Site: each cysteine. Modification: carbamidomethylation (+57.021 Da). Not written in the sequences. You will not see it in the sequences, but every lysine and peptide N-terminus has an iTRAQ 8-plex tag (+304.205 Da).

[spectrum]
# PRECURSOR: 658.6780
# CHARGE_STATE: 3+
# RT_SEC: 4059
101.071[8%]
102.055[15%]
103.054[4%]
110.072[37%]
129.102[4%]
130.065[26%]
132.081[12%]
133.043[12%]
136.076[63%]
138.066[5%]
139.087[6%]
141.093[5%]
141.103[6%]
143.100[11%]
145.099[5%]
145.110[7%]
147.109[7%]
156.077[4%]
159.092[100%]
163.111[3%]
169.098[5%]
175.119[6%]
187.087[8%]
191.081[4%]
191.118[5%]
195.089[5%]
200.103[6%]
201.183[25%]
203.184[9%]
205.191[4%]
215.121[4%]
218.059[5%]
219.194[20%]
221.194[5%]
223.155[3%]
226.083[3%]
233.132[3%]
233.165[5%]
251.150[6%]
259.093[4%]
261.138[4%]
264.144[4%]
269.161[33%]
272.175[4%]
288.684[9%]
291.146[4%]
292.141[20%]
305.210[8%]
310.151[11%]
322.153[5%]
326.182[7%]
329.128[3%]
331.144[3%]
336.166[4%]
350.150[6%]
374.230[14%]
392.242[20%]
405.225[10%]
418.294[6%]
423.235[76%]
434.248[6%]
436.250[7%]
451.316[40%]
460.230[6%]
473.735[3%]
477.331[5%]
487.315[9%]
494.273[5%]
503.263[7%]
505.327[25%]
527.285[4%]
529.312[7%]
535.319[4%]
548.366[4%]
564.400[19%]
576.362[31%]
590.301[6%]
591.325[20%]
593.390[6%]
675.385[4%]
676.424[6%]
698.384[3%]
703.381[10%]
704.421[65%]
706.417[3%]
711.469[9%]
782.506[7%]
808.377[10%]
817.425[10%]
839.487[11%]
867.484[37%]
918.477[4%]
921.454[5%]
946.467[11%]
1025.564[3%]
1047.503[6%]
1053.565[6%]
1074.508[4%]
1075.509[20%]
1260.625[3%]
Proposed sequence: SIAQYWLGCPAPGHL 0.99
Modifications: only the fixed ones
Elemental formula: C84[13C]7H136N23[15N]O23S
Calculated monoisotopic mass: 1973.0136 Da
Intensity explained: 59%
Bonds covered: 12 of 14
Species: Homo sapiens
Observed mass: 1973.012 Da
Residues whose order the peaks leave open: G8-C9, H14-L15
Fragment ions: 269.16 y2; 326.18 y3; 423.24 y4; 494.27 y5; 591.33 y6; 808.38 y8; 921.45 y9; 392.24 b1; 505.33 b2; 576.36 b3; 704.42 b4; 867.48 b5; 1053.57 b6; 251.15 y2-H2O; 405.23 y4-H2O; 487.32 b2-H2O; 477.33 a2; 548.37 a3; 676.42 a4; 839.49 a5; 1025.56 a6; 141.10 internal PA-CO; 169.10 internal PA; 195.09 internal GH; 200.10 internal AQ; 218.06 internal GC; 292.14 internal PGH; 322.15 internal YW-CO; 329.13 internal CPA; 331.14 internal LGC; 350.15 internal YW; 460.23 internal PAPGH; 101.07 imm(Q); 110.07 imm(H); 133.04 imm(C(cam)); 136.08 imm(Y); 159.09 imm(W); 305.21 whole tag

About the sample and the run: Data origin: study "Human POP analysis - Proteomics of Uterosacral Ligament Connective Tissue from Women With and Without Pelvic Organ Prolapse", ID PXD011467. Origin (species): Homo sapiens. Sample details: material: uterosacral ligament connective tissue. Proteolysis was carried out with trypsin. Source instrument: Q Exactive.